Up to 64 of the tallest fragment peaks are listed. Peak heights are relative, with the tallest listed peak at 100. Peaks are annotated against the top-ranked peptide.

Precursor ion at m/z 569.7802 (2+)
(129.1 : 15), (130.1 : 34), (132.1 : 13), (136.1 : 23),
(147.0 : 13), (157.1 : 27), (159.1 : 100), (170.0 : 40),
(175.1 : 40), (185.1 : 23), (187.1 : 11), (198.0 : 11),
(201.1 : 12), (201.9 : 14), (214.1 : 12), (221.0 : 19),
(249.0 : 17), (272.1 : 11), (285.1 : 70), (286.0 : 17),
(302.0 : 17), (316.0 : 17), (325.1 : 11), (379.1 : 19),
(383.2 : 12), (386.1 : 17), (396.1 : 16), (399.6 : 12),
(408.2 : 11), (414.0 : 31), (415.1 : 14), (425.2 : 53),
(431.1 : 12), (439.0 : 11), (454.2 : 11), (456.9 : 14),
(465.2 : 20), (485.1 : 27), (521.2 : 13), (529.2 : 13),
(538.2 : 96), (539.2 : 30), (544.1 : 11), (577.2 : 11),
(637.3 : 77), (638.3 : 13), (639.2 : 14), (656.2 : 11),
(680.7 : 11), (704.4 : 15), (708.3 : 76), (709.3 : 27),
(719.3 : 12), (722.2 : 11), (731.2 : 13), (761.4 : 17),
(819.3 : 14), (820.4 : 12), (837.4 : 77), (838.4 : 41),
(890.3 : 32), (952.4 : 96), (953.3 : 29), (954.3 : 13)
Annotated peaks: 175.1 -> y1+ +R, 425.2 -> y3+ +SY, 538.2 -> y4+ +I, 637.3 -> y5+ +V, 708.3 -> y6+ +A, 837.4 -> y7+ +E, 952.4 -> y8+ +D, 302.0 -> b2+ +WD, 431.1 -> b3+ +E, 157.1 -> y1-H2O+, 408.2 -> y3-NH3+, 521.2 -> y4-NH3+, 136.1 -> immonium Y, 539.2 -> y4+ 13C, 638.3 -> y5+ 13C, 709.3 -> y6+ 13C, 838.4 -> y7+ 13C, 953.3 -> y8+ 13C
Candidate: WDEAVISYR [99%]
Molecular formula: C52H75N13O16 | Calculated mass: 1137.5455 Da | Precursor mass error: +0.3 ppm | Matched intensity: 46% | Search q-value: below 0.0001 | Taxon: Trichodesmium erythraeum | Neutral mass: 1137.546 Da

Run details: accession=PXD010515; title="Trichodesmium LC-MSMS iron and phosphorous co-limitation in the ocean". The sample was prepared from Trichodesmium erythraeum IMS101. Conditions of this sample: strain: IMS101. Proteins were cut into peptides with trypsin. MS/MS acquired on Orbitrap Fusion. Expect fragment mass errors of up to 0.5 m/z.